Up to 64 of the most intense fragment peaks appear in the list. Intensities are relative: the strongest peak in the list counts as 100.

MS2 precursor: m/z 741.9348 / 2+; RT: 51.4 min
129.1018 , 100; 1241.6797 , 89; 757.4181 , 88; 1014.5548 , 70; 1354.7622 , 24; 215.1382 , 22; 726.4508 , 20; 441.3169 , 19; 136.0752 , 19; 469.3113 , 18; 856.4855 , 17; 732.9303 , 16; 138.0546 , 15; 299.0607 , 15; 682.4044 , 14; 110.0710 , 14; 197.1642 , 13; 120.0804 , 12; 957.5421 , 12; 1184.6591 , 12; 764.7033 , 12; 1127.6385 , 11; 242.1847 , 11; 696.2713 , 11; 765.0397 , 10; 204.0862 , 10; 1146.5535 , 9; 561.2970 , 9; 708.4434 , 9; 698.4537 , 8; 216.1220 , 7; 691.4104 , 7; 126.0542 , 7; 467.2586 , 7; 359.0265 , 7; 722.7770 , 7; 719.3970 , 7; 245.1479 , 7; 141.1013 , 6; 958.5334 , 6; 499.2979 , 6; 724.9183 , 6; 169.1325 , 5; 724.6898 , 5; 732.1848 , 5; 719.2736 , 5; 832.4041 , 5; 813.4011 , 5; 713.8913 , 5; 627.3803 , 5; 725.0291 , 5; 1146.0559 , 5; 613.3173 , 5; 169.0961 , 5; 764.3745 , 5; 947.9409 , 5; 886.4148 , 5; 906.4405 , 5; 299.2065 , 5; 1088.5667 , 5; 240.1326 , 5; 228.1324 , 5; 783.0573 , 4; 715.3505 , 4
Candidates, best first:
#1 KIGGIGTVPVGRVET (0.99)
Backbone bonds with an ion: 9 of 14 | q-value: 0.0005 | Precursor neutral mass: 1481.855 Da | Order not shown by the fragments: G6-T7, P9-V10, G11-E14
Fragment assignments:
- 228.1324: int(IGG)
- 242.1847: b2
- 299.2065: b3
- 441.3169: a5
- 469.3113: b5
- 561.2970: y5
- 627.3803: b7
- 682.4044: b14++
- 698.4537: a8
- 708.4434: b8-H2O
- 726.4508: b8
- 732.9303: prec-H2O++
- 757.4181: y7
- 856.4855: y8
- 1014.5548: y10
- 1127.6385: y11
- 1184.6591: y12
- 1241.6797: y13
- 1354.7622: y14

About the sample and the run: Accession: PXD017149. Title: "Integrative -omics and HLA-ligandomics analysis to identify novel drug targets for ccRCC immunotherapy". Species of origin: Homo sapiens. Was there a digestion step? No, the peptides were measured without protease treatment. Mass spectrometer: LTQ Orbitrap. Fragmentation method: HCD.